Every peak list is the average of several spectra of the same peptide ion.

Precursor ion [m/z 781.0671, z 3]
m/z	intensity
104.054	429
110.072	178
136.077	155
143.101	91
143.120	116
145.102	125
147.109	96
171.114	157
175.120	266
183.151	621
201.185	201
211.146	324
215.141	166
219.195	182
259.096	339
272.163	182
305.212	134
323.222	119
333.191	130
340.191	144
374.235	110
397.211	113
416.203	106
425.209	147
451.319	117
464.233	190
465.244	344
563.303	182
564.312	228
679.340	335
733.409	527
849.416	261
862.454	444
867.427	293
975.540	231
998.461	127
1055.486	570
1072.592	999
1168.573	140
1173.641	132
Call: [iTRAQ8plex]-C[Carbamidomethyl]VDTSMGLTPLEGLVMGTR (99%)
Formula: C91[13C]7H169N26[15N]O32S3 | Calculated monoisotopic mass: 2340.1794 Da | Share of listed intensity explained: 80% | Backbone bonds with an ion: 15 of 18 | Order not shown by the fragments: T4-S5, G13-L14, G17-T18
Matched peaks: 175.12 y1 | 333.19 y3 | 464.23 y4 | 563.30 y5 | 733.41 y7 | 862.45 y8 | 975.54 y9 | 1072.59 y10 | 1173.64 y11 | 465.24 b1 | 564.31 b2 | 679.34 b3 | 867.43 b5 | 998.46 b6 | 1055.49 b7 | 1168.57 b8 | 849.42 b5-H2O | 143.12 internal GL-CO | 171.11 internal GL | 183.15 internal PL-CO | 211.15 internal PL | 215.14 internal LT | 272.16 internal GLT | 340.19 internal PLE | 397.21 internal PLEG | 104.05 M immonium | 305.21 cleaved tag

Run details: The sample material stems from Escherichia coli. Ion dissociation was performed by HCD.